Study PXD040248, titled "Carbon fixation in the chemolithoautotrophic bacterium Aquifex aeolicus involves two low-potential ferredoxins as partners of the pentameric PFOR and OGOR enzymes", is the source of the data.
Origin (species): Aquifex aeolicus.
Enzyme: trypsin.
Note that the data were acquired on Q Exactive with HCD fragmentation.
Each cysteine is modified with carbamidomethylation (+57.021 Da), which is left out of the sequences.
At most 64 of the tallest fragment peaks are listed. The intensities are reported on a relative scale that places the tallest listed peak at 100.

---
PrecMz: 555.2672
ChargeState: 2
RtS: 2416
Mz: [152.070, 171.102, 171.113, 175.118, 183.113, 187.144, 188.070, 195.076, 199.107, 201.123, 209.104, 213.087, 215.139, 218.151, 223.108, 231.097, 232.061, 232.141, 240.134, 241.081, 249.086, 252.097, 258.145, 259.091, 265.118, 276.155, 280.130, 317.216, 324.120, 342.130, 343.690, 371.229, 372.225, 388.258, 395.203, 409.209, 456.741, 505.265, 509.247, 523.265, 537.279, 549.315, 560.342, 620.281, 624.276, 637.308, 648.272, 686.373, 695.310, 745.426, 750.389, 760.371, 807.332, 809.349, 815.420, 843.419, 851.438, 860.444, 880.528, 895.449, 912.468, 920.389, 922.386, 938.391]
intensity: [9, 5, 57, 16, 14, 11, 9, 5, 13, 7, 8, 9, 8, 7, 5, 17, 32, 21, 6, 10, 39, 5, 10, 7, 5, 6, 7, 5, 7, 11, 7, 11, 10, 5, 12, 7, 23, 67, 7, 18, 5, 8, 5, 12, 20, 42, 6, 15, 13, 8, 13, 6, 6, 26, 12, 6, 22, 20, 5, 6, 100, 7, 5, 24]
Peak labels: 175.118 (y1 +R), 395.203 (y3 +GY), 523.265 (y4 +Q), 637.308 (y5 +N), 750.389 (y6 +L), 851.438 (y7 +T), 259.091 (b2 +EE), 620.281 (y5-NH3), 241.081 (b2-H2O), 342.130 (b3-H2O), 231.097 (a2)
Proposed sequence: EETLNQGYR, probability 99%
Modifications: none; Elemental formula: C46H72N14O18; Mass error: +4.5 ppm; Intensity explained: 20%; Cleavages seen: 6 of 8; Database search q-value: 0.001; Species: Aquifex aeolicus; Peptide ends: one end was not made by the enzyme; Stretches of unproven order: G7-Y8